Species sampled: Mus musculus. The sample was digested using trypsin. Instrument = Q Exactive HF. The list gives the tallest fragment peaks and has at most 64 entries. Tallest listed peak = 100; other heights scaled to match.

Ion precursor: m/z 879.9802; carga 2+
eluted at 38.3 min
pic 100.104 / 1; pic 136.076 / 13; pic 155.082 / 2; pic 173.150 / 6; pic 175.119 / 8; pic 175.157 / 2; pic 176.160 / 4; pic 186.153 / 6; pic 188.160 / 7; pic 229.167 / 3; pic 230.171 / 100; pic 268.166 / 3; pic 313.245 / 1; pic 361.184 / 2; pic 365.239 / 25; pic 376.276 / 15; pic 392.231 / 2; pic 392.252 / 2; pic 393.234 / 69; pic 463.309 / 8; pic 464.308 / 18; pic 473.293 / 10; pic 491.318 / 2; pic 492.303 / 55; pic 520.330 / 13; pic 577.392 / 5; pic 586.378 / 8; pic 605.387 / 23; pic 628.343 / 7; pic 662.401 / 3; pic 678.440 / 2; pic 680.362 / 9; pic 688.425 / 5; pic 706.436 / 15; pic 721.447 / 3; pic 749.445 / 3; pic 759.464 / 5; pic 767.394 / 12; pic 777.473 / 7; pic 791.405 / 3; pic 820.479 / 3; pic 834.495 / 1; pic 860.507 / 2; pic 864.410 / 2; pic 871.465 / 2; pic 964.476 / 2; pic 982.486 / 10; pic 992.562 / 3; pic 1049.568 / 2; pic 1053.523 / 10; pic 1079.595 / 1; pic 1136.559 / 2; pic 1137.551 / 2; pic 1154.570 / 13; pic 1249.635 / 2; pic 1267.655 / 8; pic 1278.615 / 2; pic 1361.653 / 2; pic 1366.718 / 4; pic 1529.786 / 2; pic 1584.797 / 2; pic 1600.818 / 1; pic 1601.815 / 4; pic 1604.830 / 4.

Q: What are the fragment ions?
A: y1 +K[+229.1629] = 376.276, y2 +S = 463.309, y3 +G = 520.330, y4 +C[+57.0215] = 680.362, y5 +S = 767.394, y7 +TN = 982.486, y8 +A = 1053.523, y9 +T = 1154.570, y10 +I = 1267.655, y11 +V = 1366.718, b1 +[+229.1629]-Y = 393.234, b2 +V = 492.303, b3 +I = 605.387, b4 +T = 706.436, b5 +A = 777.473, b7 +TN = 992.562, b8 +S = 1079.595, y6-NH3 = 864.410, y7-H2O = 964.476, y9-H2O = 1136.559, y9-NH3 = 1137.551, y10-H2O = 1249.635, b4-H2O = 688.425, b5-H2O = 759.464, b6-H2O = 860.507, a1 = 365.239, a2 = 464.308, a3 = 577.392, a4 = 678.440, parent-NH3 2+ = 871.465, imm Y = 136.076, tag ion = 230.171

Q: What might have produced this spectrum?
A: {"[+229.1629]-YVITATNSC[+57.0215]GSK[+229.1629]": "99%"}

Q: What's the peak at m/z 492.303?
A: m/z 492.303 corresponds to b2, i.e. the first 2 residues (YV), charge 1+.